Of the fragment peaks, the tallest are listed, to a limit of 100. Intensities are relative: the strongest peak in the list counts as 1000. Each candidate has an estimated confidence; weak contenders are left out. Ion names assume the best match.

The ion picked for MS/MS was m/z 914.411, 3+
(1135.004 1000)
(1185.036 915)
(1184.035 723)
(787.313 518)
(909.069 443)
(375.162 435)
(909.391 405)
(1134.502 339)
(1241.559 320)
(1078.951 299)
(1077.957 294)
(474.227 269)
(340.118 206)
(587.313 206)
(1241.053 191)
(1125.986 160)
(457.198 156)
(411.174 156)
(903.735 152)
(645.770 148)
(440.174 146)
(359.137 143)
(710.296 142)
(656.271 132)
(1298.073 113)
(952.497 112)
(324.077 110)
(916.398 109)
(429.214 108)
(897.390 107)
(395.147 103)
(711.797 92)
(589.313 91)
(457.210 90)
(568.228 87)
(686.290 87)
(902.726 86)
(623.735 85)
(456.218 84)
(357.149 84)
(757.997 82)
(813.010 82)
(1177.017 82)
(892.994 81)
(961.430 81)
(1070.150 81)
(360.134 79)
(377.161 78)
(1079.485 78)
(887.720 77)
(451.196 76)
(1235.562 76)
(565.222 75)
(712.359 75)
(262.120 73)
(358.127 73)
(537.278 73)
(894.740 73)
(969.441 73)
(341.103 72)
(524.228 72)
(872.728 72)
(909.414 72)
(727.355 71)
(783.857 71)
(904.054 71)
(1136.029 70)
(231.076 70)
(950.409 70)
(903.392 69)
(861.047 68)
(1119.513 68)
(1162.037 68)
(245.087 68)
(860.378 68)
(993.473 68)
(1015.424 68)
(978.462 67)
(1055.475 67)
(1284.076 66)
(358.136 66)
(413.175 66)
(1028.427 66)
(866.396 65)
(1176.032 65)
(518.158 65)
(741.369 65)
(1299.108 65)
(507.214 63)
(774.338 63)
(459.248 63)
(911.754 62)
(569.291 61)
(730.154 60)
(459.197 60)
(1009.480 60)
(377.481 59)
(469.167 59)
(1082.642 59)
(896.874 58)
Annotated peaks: 1184.035 is b21^2; 787.313 is b7; 375.162 is y3; 1134.502 is b20^2; 1241.559 is b22^2 M+1; 1077.957 is b19^2; 474.227 is y4; 587.313 is y5; 1241.053 is b22^2; 1125.986 is b20-17^2; 457.198 is y4-17; 411.174 is b3; 656.271 is b6; 1298.073 is b23^2; 456.218 is y4-18; 357.149 is y3-18; 969.441 is y17-17^2; 358.136 is y3-17; 1028.427 is b18^2; 1009.480 is y9
Best match: C[Carbamidomethyl]IHSSAMPQNYQDSLGHEVIVNNQ
Assignment confidence: fairly high, 90%
Modifications: carbamidomethylation on C1; Bonds covered: 10 of 23; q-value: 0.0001; Neutral mass: 2740.211 Da; Termini: one end was not made by the enzyme; Residues whose order the peaks leave open: C1-H3, S4-A6, P8-L15, G16-E18

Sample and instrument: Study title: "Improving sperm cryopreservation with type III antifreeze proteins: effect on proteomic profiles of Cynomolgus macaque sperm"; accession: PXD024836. The proteins were cleaved with trypsin. The peptides were measured on timsTOF Pro.